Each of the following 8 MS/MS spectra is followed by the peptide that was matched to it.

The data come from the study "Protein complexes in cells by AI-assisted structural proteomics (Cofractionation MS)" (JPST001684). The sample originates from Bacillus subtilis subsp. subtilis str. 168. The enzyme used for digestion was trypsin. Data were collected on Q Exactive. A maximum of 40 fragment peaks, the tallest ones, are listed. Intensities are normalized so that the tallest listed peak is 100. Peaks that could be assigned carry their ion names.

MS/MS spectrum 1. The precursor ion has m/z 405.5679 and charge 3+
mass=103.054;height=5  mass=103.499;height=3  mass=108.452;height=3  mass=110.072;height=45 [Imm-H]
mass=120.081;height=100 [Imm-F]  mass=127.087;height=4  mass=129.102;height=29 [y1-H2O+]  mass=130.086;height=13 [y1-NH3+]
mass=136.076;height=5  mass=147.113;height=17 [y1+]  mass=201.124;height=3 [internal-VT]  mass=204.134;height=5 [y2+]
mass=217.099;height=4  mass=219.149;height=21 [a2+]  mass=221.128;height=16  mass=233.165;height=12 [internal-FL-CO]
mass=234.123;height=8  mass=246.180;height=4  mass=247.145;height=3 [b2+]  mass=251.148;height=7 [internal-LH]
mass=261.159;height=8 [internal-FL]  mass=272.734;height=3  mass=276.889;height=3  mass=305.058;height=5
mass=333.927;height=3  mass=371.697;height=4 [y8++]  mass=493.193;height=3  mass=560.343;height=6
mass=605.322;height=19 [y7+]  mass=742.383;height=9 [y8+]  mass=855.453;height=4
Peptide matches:
  VFLLHGVTGSGK	almost certain, 99%
Calculated mass: 1213.6819 Da; Error: -0.0 ppm; Intensity explained: 79%; Bond coverage: 5 of 11; Source protein: Replication restart protein PriA (priA, P94461); Residues: 290-301

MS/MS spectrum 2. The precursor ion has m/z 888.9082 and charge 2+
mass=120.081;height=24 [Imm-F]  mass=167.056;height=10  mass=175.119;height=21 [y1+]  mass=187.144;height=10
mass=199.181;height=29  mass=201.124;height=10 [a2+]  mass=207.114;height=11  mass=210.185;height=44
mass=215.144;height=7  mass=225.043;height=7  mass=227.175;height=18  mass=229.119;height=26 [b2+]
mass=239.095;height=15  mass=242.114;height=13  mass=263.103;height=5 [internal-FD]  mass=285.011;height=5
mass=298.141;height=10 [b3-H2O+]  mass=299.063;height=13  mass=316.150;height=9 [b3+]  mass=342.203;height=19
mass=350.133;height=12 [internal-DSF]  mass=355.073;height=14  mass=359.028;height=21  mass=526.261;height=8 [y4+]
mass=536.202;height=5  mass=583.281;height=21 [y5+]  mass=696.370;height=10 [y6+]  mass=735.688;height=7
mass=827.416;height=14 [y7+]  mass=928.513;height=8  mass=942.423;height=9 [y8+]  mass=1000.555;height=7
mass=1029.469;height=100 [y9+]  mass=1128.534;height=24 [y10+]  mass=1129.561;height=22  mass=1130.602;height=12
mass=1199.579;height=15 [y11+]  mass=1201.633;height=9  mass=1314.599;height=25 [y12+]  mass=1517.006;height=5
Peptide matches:
  IDSFDAVSDMIGSTYR	almost certain, 99%
Calculated mass: 1775.8036 Da; Error: -1.0 ppm; Intensity explained: 52%; Bond coverage: 12 of 15; Source protein: Gluconokinase (gntK, P12011); Residues: 455-470

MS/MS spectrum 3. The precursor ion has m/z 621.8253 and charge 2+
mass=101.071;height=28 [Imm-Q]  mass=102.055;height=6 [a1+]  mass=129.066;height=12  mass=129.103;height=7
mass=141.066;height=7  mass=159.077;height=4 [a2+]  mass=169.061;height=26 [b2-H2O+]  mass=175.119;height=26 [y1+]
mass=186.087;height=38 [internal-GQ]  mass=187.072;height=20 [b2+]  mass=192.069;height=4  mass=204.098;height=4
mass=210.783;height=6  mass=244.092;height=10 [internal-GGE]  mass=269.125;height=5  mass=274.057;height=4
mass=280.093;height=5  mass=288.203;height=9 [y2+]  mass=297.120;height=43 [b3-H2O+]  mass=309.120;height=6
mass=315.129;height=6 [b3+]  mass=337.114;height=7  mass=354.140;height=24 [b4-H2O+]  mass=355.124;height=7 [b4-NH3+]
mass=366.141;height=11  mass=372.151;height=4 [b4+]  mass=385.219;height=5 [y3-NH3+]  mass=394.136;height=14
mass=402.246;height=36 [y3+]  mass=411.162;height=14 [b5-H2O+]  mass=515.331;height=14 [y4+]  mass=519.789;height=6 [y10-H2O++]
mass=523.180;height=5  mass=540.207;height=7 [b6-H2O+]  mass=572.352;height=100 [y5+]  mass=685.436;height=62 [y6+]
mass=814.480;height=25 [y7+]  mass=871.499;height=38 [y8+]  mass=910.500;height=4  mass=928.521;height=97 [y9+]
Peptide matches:
  EGQGGELGINIR	almost certain, 99%
Calculated mass: 1241.6364 Da; Error: -0.3 ppm; Intensity explained: 86%; Bond coverage: 10 of 11; Source protein: Putative dipeptidase YtjP (ytjP, O34944); Residues: 338-349

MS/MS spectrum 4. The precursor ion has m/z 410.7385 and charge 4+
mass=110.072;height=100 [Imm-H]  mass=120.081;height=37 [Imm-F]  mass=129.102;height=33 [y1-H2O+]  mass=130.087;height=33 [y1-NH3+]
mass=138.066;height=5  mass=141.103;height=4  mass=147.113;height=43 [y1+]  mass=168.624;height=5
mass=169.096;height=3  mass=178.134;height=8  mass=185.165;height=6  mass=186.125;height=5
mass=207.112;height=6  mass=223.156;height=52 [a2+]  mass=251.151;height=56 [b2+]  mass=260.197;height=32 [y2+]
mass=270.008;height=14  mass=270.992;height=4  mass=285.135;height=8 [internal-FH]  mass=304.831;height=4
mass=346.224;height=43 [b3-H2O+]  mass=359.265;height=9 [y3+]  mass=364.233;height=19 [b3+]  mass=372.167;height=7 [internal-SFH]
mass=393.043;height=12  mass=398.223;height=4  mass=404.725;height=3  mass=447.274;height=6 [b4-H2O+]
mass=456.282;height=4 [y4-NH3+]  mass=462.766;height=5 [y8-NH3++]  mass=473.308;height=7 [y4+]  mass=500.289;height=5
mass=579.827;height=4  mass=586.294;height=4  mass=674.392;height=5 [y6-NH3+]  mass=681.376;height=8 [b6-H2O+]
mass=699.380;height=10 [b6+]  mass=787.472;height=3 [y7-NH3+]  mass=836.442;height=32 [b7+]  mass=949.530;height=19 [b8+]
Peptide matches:
  HILTSFHLFANVIK	almost certain, 99%
Calculated mass: 1638.9246 Da; Error: +0.2 ppm; Intensity explained: 86%; Bond coverage: 9 of 13; Source protein: Uncharacterized protein YjoA (yjoA, O34334); Residues: 47-60

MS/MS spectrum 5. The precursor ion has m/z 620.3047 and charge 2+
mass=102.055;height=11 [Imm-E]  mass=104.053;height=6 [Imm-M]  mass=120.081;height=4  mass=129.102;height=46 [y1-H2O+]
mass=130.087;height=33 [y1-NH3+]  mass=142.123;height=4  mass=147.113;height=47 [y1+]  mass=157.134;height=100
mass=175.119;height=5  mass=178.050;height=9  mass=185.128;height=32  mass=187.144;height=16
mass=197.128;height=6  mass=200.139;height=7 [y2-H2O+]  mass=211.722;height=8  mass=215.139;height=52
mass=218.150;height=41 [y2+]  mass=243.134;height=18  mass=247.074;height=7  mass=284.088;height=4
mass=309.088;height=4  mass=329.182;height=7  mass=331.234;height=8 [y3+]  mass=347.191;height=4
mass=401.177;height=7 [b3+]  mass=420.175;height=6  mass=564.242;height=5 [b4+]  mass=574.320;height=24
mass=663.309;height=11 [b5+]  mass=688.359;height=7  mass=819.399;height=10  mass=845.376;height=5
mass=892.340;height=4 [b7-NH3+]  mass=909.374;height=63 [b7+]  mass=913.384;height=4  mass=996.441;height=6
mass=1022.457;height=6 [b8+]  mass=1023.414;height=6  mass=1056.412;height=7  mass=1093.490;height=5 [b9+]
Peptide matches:
  REDYVMDIAK	almost certain, 99%
Calculated mass: 1238.5965 Da; Error: -1.4 ppm; Intensity explained: 46%; Bond coverage: 6 of 9; Source protein: Transcriptional repressor CcpN (ccpN, O34994); Residues: 159-168

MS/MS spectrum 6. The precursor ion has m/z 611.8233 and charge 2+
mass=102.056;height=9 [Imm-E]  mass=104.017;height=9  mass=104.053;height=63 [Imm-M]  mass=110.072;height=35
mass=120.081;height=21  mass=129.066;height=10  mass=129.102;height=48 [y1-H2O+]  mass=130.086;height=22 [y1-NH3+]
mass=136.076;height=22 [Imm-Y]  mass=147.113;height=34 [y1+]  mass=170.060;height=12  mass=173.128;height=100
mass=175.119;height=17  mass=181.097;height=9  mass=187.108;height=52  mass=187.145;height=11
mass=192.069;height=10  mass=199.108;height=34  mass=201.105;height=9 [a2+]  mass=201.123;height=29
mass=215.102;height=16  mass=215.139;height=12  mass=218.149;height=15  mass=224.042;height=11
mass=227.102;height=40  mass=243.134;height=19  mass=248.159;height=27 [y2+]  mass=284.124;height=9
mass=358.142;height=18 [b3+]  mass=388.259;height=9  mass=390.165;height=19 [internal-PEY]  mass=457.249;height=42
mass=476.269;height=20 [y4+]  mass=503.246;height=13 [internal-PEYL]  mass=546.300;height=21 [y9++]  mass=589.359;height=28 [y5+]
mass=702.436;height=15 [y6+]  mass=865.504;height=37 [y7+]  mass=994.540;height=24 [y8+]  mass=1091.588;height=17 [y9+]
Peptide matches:
  MPEYLIEVTK	almost certain, 99%
Calculated mass: 1221.6315 Da; Error: +0.4 ppm; Intensity explained: 46%; Bond coverage: 8 of 9; Source protein: tRNA hydroxylation protein P2 (trhP2, O32035); Residues: 252-261

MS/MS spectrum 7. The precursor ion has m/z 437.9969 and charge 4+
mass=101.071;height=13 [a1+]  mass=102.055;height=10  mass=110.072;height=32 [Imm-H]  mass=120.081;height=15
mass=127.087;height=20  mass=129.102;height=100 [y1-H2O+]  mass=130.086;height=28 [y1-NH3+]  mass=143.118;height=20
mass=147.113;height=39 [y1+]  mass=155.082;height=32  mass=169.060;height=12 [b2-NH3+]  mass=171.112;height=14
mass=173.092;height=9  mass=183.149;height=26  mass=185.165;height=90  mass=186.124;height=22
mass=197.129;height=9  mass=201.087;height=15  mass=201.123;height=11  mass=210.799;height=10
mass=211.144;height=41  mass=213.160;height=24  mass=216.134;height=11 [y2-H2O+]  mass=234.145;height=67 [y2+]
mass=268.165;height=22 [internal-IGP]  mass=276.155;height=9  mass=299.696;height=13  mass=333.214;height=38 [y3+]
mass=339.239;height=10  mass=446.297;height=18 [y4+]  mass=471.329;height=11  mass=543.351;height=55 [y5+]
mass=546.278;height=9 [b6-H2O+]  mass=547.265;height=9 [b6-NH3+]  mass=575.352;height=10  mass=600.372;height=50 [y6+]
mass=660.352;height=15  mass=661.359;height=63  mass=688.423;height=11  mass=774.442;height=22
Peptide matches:
  QGAGLHKDTQIGPLVSK	highly likely, 90%
Calculated mass: 1747.9581 Da; Error: +0.2 ppm; Intensity explained: 49%; Bond coverage: 6 of 16; Source protein: Putative aldehyde dehydrogenase DhaS (dhaS, O34660); Residues: 329-345

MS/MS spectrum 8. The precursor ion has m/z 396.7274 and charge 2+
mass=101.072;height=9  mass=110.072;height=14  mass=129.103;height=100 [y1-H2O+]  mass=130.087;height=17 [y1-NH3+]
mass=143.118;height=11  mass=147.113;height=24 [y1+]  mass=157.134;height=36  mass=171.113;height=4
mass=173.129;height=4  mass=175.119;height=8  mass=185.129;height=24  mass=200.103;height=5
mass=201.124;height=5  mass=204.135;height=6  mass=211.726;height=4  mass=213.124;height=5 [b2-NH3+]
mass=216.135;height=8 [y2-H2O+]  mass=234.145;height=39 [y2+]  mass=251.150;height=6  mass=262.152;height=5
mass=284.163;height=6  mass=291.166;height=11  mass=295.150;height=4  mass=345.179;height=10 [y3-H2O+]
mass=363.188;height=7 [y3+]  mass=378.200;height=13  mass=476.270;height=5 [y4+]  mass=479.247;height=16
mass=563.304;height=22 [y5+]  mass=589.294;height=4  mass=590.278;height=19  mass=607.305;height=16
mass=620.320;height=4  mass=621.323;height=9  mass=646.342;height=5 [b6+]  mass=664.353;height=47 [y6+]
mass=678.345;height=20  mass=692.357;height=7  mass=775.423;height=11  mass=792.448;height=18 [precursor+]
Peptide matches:
  KTSLESK	almost certain, 99%
Calculated mass: 791.4389 Da; Error: +1.7 ppm; Intensity explained: 52%; Bond coverage: 6 of 6; Source protein: Phage shock protein A homolog (ydjF, P54617); Residues: 94-100